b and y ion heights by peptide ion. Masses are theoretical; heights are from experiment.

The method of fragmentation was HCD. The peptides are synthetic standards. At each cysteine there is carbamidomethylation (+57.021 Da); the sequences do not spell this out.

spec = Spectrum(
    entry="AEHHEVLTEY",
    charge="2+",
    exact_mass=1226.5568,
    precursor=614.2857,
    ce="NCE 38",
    peak_list=[(604.247,1.00,"b5"),(703.316,0.78,"b6"),(182.081,0.63,"y1"),(475.205,0.34,"b4"),(338.146,0.32,"b3"),(352.162,0.18,"b6 2+"),(816.400,0.17,"b7"),(302.627,0.12,"b5 2+"),(201.087,0.03,"b2"),(311.124,0.03,"y2"),(408.704,0.03,"b7 2+"),(412.171,0.02,"y3"),(459.227,0.02,"b8 2+"),(917.448,0.02,"b8")]
)

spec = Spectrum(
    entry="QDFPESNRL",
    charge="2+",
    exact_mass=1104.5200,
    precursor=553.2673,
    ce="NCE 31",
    peak_list=[(715.373,1.00,"y6"),(358.190,0.51,"y6 2+"),(862.442,0.30,"y7"),(489.278,0.26,"y4"),(244.093,0.25,"b2"),(618.321,0.24,"y5"),(391.161,0.12,"b3"),(487.720,0.09,"b8 2+"),(977.469,0.08,"y8"),(431.725,0.05,"y7 2+"),(488.214,0.05,"b4"),(132.102,0.03,"y1"),(402.246,0.03,"y3"),(288.203,0.01,"y2")]
)

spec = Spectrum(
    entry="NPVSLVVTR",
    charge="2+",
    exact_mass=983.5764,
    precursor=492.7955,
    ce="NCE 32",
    peak_list=[(674.420,1.00,"y6"),(474.303,0.50,"y4"),(773.488,0.27,"y7"),(375.235,0.25,"y3"),(587.388,0.22,"y5"),(311.171,0.16,"b3"),(435.774,0.13,"y8 2+"),(212.103,0.12,"b2"),(175.119,0.08,"y1"),(276.167,0.06,"y2"),(398.203,0.02,"b4"),(870.541,0.02,"y8")]
)

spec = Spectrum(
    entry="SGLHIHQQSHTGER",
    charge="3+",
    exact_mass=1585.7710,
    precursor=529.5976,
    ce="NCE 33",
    peak_list=[(540.253,1.00,"y9 2+"),(596.794,0.59,"y10 2+"),(462.231,0.54,"y4"),(395.204,0.48,"b4"),(665.324,0.44,"y11 2+"),(686.322,0.40,"y6"),(175.119,0.38,"y1"),(599.290,0.29,"y5"),(508.288,0.23,"b5"),(814.380,0.23,"y7"),(361.183,0.21,"y3"),(645.347,0.19,"b6"),(451.236,0.17,"b8 2+"),(942.439,0.17,"y8"),(300.148,0.14,"y5 2+"),(706.837,0.12,"b13 2+"),(773.405,0.10,"b7"),(471.723,0.09,"y8 2+"),(494.752,0.09,"b9 2+"),(1079.498,0.09,"y9"),(343.664,0.08,"y6 2+"),(563.281,0.08,"b10 2+"),(750.377,0.08,"y13 2+"),(988.496,0.07,"b9"),(145.061,0.06,"b2"),(258.145,0.06,"b3"),(613.805,0.05,"b11 2+"),(901.464,0.05,"b8"),(323.177,0.04,"b6 2+"),(721.866,0.03,"y12 2+"),(304.162,0.02,"y2")]
)

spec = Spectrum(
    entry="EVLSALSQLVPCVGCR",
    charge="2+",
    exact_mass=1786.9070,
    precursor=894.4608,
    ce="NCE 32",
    peak_list=[(748.323,1.00,"y6"),(847.391,0.26,"y7"),(1175.566,0.26,"y10"),(960.475,0.16,"y8"),(1088.534,0.14,"y9"),(1288.650,0.12,"y11"),(229.118,0.11,"b2"),(392.171,0.09,"y3"),(500.271,0.07,"b5"),(342.202,0.06,"b3"),(613.356,0.06,"b6"),(941.530,0.06,"b9"),(1446.719,0.06,"y13"),(1359.687,0.05,"y12"),(175.119,0.04,"y1"),(828.446,0.04,"b8"),(429.234,0.03,"b4"),(491.239,0.03,"y4"),(700.388,0.03,"b7"),(651.270,0.02,"y5"),(1040.599,0.01,"b10")]
)

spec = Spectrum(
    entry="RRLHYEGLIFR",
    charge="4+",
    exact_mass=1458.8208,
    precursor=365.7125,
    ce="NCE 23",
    peak_list=[(456.744,1.00,"b7 2+"),(513.286,0.77,"b8 2+"),(322.187,0.56,"y2"),(435.271,0.44,"y3"),(304.831,0.08,"b7 3+"),(218.139,0.07,"y3 2+"),(428.233,0.07,"b6 2+"),(175.119,0.05,"y1"),(282.180,0.04,"b4 2+"),(605.377,0.04,"y5"),(285.824,0.03,"b6 3+"),(363.712,0.02,"b5 2+"),(548.355,0.02,"y4"),(569.828,0.02,"b9 2+")]
)

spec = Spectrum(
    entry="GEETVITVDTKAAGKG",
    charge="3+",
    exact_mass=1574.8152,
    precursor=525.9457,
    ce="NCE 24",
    peak_list=[(530.803,1.00,"y11 2+"),(695.383,0.65,"y14 2+"),(187.071,0.56,"b2"),(630.862,0.49,"y13 2+"),(474.261,0.47,"y10 2+"),(580.338,0.35,"y12 2+"),(316.114,0.12,"b3"),(423.738,0.12,"y9 2+"),(316.690,0.10,"y7 2+"),(417.162,0.09,"b4"),(947.516,0.09,"y10"),(747.400,0.08,"y8"),(516.230,0.07,"b5"),(846.468,0.06,"y9"),(374.203,0.05,"y8 2+"),(403.230,0.04,"y5"),(632.373,0.04,"y7"),(1060.600,0.04,"y11"),(261.156,0.02,"y3"),(629.314,0.02,"b6"),(204.134,0.01,"y2"),(332.193,0.01,"y4")]
)

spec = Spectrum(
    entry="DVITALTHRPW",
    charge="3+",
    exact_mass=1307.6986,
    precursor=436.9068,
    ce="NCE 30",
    peak_list=[(491.267,1.00,"y8 2+"),(696.358,0.90,"y5"),(547.809,0.62,"y9 2+"),(880.479,0.54,"y7"),(595.310,0.52,"y4"),(440.743,0.51,"y7 2+"),(215.103,0.44,"b2"),(809.442,0.38,"y6"),(405.224,0.29,"y6 2+"),(302.150,0.26,"y2"),(348.682,0.22,"y5 2+"),(981.526,0.21,"y8"),(458.251,0.19,"y3"),(298.159,0.15,"y4 2+"),(205.097,0.14,"y1")]
)

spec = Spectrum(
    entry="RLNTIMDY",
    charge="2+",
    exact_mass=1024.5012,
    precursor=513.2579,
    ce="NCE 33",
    peak_list=[(844.435,1.00,"b7"),(182.081,0.98,"y1"),(598.367,0.93,"b5"),(729.408,0.80,"b6"),(485.283,0.75,"b4"),(297.108,0.63,"y2"),(384.235,0.09,"b3"),(428.149,0.06,"y3"),(270.192,0.03,"b2")]
)

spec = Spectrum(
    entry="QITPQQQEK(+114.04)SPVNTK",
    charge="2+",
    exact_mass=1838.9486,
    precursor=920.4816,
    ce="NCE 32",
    peak_list=[(749.386,1.00,"y12 2+"),(558.325,0.83,"y5"),(1497.766,0.59,"y12"),(645.357,0.50,"y6"),(362.203,0.48,"y3"),(799.910,0.39,"y13 2+"),(1016.537,0.29,"y8"),(887.495,0.28,"y7"),(343.198,0.27,"b3"),(242.150,0.26,"b2"),(1144.596,0.24,"y9"),(1272.654,0.22,"y10"),(248.160,0.20,"y2"),(1598.813,0.12,"y13"),(147.113,0.08,"y1"),(1400.713,0.07,"y11"),(461.272,0.05,"y4")]
)

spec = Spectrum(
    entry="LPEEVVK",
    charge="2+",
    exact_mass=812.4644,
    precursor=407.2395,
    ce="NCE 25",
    peak_list=[(350.697,1.00,"y6 2+"),(700.388,0.58,"y6"),(603.335,0.15,"y5"),(147.113,0.05,"y1"),(474.292,0.04,"y4"),(211.144,0.02,"b2"),(246.181,0.02,"y2"),(345.250,0.02,"y3"),(568.298,0.02,"b5")]
)

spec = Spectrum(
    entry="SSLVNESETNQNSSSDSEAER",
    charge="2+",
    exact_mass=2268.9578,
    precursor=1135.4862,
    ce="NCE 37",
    peak_list=[(591.273,1.00,"y5"),(967.396,0.52,"y9"),(288.155,0.49,"b3"),(1081.439,0.47,"y10"),(175.119,0.39,"y1"),(1424.588,0.38,"y13"),(375.199,0.36,"y3"),(1323.541,0.34,"y12"),(880.364,0.28,"y8"),(1640.663,0.28,"y15"),(793.332,0.23,"y7"),(1209.498,0.22,"y11"),(1553.631,0.20,"y14"),(706.300,0.17,"y6"),(504.241,0.15,"y4"),(387.224,0.12,"b4"),(1883.749,0.12,"y17"),(175.071,0.11,"b2"),(304.162,0.11,"y2"),(630.309,0.10,"b6"),(1769.706,0.09,"y16")]
)

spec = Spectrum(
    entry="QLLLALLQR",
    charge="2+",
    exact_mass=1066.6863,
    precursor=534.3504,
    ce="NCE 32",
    peak_list=[(600.383,1.00,"y5"),(826.551,0.91,"y7"),(713.467,0.79,"y6"),(529.346,0.45,"y4"),(242.150,0.25,"b2"),(416.262,0.24,"y3"),(355.234,0.20,"b3"),(175.119,0.10,"y1"),(303.178,0.09,"y2"),(939.635,0.07,"y8"),(539.355,0.02,"b5"),(357.237,0.01,"y6 2+")]
)

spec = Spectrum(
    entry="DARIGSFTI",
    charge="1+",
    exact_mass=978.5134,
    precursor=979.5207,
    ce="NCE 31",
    peak_list=[(864.494,1.00,"y8"),(343.172,0.14,"b3"),(848.426,0.07,"b8"),(233.150,0.05,"y2"),(456.257,0.04,"b4"),(600.310,0.04,"b6"),(793.457,0.04,"y7"),(187.071,0.03,"b2"),(747.378,0.03,"b7"),(513.278,0.02,"b5"),(637.356,0.02,"y6")]
)